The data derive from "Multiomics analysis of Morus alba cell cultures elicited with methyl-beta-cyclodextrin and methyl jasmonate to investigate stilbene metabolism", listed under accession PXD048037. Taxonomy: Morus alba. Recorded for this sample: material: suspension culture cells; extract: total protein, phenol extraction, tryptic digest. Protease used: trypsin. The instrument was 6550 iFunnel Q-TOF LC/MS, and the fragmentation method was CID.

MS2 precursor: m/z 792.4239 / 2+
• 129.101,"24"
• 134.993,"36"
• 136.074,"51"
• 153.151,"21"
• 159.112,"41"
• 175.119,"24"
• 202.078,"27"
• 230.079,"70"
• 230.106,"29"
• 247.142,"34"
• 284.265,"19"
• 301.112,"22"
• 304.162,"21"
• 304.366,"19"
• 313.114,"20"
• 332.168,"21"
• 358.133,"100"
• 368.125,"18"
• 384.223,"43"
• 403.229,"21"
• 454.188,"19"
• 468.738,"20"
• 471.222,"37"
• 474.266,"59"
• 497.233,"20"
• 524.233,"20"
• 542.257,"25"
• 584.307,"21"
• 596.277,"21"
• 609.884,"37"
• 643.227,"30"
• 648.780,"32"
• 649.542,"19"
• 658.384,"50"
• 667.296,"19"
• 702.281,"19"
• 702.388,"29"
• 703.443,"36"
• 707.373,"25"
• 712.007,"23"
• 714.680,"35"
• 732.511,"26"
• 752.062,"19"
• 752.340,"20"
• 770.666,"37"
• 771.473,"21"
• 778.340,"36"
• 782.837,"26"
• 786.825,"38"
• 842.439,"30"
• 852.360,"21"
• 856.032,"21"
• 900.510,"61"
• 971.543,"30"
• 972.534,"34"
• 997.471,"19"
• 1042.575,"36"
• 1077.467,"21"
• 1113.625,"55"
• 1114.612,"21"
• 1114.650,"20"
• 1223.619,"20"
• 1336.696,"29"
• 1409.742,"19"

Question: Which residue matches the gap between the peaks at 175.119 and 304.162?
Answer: Peak-to-peak difference 129.043; matches glutamate (E), residue mass 129.043.

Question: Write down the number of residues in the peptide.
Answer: Number of residues: 16.

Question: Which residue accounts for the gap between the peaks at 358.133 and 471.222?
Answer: A difference of 113.089 is observed; it matches leucine or isoleucine (L/I), residue mass 113.084.

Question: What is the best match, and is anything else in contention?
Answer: NDAGLAAAELALAVER (prob. 0.99)

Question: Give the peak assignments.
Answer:
ion	m/z
y1	175.119
b2	230.079
b3	301.112
y2	304.162
b4	358.133
y3	403.229
b5-NH3	454.188
b5	471.222
y4	474.266
b6	542.257
b7-NH3	596.277
y6	658.384
b8-NH3	667.296
y7	771.473
y8	900.510
y9	971.543
y10	1042.575
y11	1113.625
b15	1409.742

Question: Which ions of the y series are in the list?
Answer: y1, y2, y3, y4, y6, y7, y8, y9, y10 and y11.

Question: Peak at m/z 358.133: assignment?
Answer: m/z 358.133 is b4: the first 4 residues (NDAG), charge 1+.

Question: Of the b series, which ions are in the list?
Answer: b2, b3, b4, b5, b6 and b15.

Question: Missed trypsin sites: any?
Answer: Zero missed sites.